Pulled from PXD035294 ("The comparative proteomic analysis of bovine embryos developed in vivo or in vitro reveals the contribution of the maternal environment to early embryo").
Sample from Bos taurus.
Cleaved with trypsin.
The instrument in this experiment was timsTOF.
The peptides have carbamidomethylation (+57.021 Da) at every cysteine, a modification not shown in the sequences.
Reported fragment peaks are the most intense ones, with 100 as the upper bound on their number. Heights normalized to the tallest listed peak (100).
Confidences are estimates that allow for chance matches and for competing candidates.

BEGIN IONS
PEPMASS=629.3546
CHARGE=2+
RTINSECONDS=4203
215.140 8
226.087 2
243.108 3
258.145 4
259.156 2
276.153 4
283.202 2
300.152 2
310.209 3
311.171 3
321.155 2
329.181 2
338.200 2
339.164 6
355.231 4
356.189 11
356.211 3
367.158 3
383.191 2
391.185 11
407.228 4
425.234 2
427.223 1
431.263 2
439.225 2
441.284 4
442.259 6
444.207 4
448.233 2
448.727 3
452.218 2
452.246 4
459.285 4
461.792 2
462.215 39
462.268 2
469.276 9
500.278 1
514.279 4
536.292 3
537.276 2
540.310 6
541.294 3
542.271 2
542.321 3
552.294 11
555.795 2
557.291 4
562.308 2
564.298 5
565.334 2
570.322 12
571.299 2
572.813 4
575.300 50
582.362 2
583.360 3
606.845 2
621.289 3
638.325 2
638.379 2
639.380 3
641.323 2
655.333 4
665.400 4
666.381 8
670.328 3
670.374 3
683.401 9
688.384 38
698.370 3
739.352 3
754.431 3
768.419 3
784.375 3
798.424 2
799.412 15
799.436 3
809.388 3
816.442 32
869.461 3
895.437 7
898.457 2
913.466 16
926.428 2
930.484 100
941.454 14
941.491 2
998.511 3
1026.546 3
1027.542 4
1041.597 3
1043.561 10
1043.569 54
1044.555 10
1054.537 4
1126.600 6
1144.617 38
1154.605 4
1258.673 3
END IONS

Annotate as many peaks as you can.
276.153 = y2 | 391.185 = y3 | 462.215 = y4 | 575.300 = y5 | 688.384 = y6 | 816.442 = y7 | 930.484 = y8 | 1043.569 = y9 | 1144.617 = y10 | 572.813 = y10²⁺ | 215.140 = b2 | 442.259 = b4 | 570.322 = b5 | 683.401 = b6 | 258.145 = y2-H2O | 444.207 = y4-H2O | 557.291 = y5-H2O | 670.374 = y6-H2O | 798.424 = y7-H2O | 799.412 = y7-NH3 | 913.466 = y8-NH3 | 1026.546 = y9-NH3 | 1126.600 = y10-H2O | 564.298 = y10-NH3²⁺ | 310.209 = b3-H2O | 425.234 = b4-NH3 | 665.400 = b6-H2O | 666.381 = b6-NH3 | 243.108 = internal-NQ | 300.152 = internal-LAD | 311.171 = internal-TIN-H2O | 329.181 = internal-TIN | 355.231 = internal-QLL | 356.189 = internal-INQ | 469.276 = internal-INQL

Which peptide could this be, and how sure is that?
ITINQLLADEK (confidence 0.99)

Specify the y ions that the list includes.
y2, y3, y4, y5, y6, y7, y8, y9 and y10.

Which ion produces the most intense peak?
Identity of m/z 930.484: y8 - the last 8 residues (NQLLADEK), charge 1+.